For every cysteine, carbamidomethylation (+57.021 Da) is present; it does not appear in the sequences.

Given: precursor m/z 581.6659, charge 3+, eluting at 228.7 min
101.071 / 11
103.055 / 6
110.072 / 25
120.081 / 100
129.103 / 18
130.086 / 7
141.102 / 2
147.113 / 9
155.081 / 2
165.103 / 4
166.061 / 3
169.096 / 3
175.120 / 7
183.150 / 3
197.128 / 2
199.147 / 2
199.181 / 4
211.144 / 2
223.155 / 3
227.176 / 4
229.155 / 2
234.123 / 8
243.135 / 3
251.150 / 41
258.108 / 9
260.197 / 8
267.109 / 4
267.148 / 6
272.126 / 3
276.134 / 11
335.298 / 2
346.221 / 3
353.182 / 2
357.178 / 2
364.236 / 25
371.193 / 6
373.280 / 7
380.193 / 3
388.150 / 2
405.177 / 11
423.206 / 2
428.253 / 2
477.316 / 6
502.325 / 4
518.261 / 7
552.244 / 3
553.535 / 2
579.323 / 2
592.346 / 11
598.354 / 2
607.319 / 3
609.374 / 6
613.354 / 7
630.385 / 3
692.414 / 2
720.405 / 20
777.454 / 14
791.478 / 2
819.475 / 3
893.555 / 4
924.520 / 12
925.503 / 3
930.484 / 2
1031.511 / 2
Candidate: LHLLDQVFFQELLK - very strong, 99%
Elemental formula: C84H131N19O21 | Precursor error: -0.5 ppm | Bonds covered: 12 of 13 | From protein: FYVE, RhoGEF and PH domain-containing protein 2 (FGD2, Q7Z6J4) | Observed mass: 1741.976 Da | Order not shown by the fragments: L1-H2
Peak identities: {"147.11": "y(1) +K", "260.20": "y(2) +L", "373.28": "y(3) +L", "502.33": "y(4) +E", "630.39": "y(5) +Q", "777.45": "y(6) +F", "924.52": "y(7) +F", "251.15": "b(2) +LH", "364.24": "b(3) +L", "477.32": "b(4) +L", "592.35": "b(5) +D", "720.41": "b(6) +Q", "819.48": "b(7) +V", "129.10": "y(1)-H2O", "130.09": "y(1)-NH3", "613.35": "y(5)-NH3", "346.22": "b(3)-H2O", "223.16": "a(2)", "692.41": "a(6)", "791.48": "a(7)", "199.18": "internal LL-CO", "227.18": "internal LL", "243.14": "internal EL", "258.11": "internal QE", "276.13": "internal FQ", "353.18": "internal QEL-H2O", "357.18": "internal LDQ", "371.19": "internal QEL", "405.18": "internal FQE", "423.21": "internal FFQ", "518.26": "internal FQEL", "552.24": "internal FFQE", "101.07": "imm(Q)", "110.07": "imm(H)", "120.08": "imm(F)"}

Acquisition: This sample is of Homo sapiens origin. Conditions of this sample: material: peripheral blood mononuclear cells; treatment: untreated control; extract: cytoplasmic proteins; method: LC-MS/MS, Q Exactive. Digestion enzyme: trypsin. MS2 fragmentation method: HCD.